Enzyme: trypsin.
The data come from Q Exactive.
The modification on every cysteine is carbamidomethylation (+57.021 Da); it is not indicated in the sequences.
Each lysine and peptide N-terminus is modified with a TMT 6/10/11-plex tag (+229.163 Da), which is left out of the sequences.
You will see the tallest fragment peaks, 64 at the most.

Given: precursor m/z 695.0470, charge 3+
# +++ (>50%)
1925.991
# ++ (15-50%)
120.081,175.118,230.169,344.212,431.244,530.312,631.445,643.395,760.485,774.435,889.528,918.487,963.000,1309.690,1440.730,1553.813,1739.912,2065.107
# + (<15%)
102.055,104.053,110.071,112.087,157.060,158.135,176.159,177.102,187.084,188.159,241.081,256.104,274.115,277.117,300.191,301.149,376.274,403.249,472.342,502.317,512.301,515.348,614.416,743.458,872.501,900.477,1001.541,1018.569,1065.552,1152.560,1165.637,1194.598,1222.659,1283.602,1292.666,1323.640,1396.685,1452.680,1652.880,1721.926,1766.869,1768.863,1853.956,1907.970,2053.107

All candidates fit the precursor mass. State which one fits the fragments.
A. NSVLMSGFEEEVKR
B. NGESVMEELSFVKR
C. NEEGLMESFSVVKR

Candidate A. Matched b and y ions by option: 22 for A, 5 for B and 5 for C.

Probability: 99%
Peak labels: 102.055 is imm. E, 104.053 is imm. M, 112.087 is imm. R-NH3, 120.081 is imm. F, 175.118 is y1+, 230.169 is intact tag, 277.117 is int FE, 300.191 is int SVL, 344.212 is b1+, 403.249 is a2+, 431.244 is b2+, 502.317 is a3+, 512.301 is b3-H2O+, 515.348 is y2-NH3+, 530.312 is b3+, 614.416 is y3-NH3+, 631.445 is y3+, 643.395 is b4+, 743.458 is y4-NH3+, 760.485 is y4+, 774.435 is b5+, 872.501 is y5-NH3+, 889.528 is y5+, 900.477 is b7-H2O+, 918.487 is b7+, 1001.541 is y6-NH3+, 1018.569 is y6+, 1065.552 is b8+, 1165.637 is y7+, 1194.598 is b9+, 1222.659 is y8+, 1292.666 is y9-NH3+, 1309.690 is y9+, 1323.640 is b10+, 1440.730 is y10+, 1452.680 is b11+, 1553.813 is y11+, 1652.880 is y12+, 1739.912 is y13+